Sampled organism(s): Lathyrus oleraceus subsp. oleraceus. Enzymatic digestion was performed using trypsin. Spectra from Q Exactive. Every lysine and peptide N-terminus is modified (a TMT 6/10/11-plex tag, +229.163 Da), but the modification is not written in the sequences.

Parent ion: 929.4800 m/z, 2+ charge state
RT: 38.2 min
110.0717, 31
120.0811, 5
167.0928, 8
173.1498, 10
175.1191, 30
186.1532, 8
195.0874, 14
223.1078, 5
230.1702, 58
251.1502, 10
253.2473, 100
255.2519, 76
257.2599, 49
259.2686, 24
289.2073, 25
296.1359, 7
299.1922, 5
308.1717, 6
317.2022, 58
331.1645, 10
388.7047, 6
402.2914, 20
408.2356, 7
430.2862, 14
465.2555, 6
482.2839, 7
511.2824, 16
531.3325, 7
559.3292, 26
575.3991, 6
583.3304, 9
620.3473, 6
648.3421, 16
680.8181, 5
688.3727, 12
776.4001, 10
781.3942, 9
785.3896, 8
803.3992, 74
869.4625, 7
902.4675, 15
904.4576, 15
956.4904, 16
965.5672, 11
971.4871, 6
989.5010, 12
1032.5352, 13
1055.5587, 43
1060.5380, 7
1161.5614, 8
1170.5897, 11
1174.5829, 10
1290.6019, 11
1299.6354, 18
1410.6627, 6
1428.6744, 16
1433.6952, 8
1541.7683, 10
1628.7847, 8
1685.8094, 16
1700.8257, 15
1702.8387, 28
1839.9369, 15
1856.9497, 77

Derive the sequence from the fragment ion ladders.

For precursor m/z 929.4800 and charge 2+: neutral mass 1856.945 Da.

The y series goes from the C-terminus, and its starting value is water plus a proton (19.018):
y1 175.1191: +156.1013 = R
y 482.2839: +307.1648 = residues left unassigned
y 583.3304: +101.0465 = T
y 869.4625: +286.1321 = residues left unassigned
y 956.4904: +87.0279 = S
y 1055.5587: +99.0683 = V
y 1170.5897: +115.0310 = D
y 1299.6354: +129.0457 = E
y 1428.6744: +129.0390 = E
y 1541.7683: +113.0939 = L/I
Remainder from the last y ion to MH+: 316.18 = S with the terminal +229.16

b ladder as read from the N-terminus, with a proton (1.007) as the base:
b1 317.2022: +316.1949 = S with the terminal +229.16
b2 430.2862: +113.0840 = L/I
b3 559.3292: +129.0430 = E
b4 688.3727: +129.0435 = E
b5 803.3992: +115.0265 = D
b6 902.4675: +99.0683 = V
b7 989.5010: +87.0335 = S
b8 1060.5380: +71.0370 = A
b9 1174.5829: +114.0449 = N
b 1433.6952: +259.1123 = a mass that would fit C + R, or M + Q
Subtract the last b ion from the whole peptide (MH+, less water): 406.25 = residues left unassigned

From b 1174.5829, y 583.3304 and the neutral mass: 101.05 = T
From b 1433.6952, y 482.2839 and the neutral mass: 57.02 = G
From b 1433.6952, y 175.1191 and the neutral mass: 250.15 = a mass that would fit H + L/I

Partial sequence: SLEEDVSANTTG[250.15]R. Each L may be isoleucine.

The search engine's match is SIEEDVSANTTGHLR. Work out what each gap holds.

250.15: HL, 250.143 by calculation
Peptide mass: 1856.943 Da (calculated).

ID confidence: confident, 99%
Labelled peaks:
| m/z | ion |
|---|---|
| 110.0717 | immonium H |
| 167.0928 | int(GH-CO) |
| 175.1191 | y1 |
| 195.0874 | int(GH) |
| 230.1702 | cleaved tag |
| 251.1502 | int(HL) |
| 289.2073 | a1 |
| 296.1359 | int(TGH) |
| 308.1717 | int(GHL) |
| 317.2022 | b1 |
| 402.2914 | a2 |
| 408.2356 | y3-NH3 |
| 430.2862 | b2 |
| 465.2555 | y4-NH3 |
| 482.2839 | y4 |
| 531.3325 | a3 |
| 559.3292 | b3 |
| 583.3304 | y5 |
| 688.3727 | b4 |
| 781.3942 | y7-NH3 |
| 785.3896 | b5-H2O |
| 803.3992 | b5 |
| 869.4625 | y8 |
| 902.4675 | b6 |
| 956.4904 | y9 |
| 971.4871 | b7-H2O |
| 989.5010 | b7 |
| 1032.5352 | a8 |
| 1055.5587 | y10 |
| 1060.5380 | b8 |
| 1170.5897 | y11 |
| 1174.5829 | b9 |
| 1299.6354 | y12 |
| 1410.6627 | y13-H2O |
| 1428.6744 | y13 |
| 1433.6952 | b12 |
| 1541.7683 | y14 |